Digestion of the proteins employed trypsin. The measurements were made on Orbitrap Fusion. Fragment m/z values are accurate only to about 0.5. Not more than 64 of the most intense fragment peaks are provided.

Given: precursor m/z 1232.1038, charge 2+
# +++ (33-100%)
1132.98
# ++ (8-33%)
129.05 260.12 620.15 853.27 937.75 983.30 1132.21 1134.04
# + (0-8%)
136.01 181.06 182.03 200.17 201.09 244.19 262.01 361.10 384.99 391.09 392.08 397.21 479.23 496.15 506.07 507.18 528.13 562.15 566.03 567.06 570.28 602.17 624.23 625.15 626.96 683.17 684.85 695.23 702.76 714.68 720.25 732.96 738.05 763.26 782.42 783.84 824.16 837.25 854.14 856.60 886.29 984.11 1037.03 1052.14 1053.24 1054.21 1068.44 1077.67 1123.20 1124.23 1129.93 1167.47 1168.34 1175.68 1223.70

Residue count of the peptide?
Its length is 22 residues.

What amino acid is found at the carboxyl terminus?
L/I, that is, leucine or isoleucine.

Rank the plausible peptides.
* KAPPTAEELDAELDSYINDMKI (99%)

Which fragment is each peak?
1132.98 (y20^2+), 260.12 (y2), 620.15 (y5), 983.30 (y8), 136.01 (immonium Y), 391.09 (y3), 695.23 (b7), 602.17 (y5-18), 984.11 (y8 iso1), 506.07 (y4)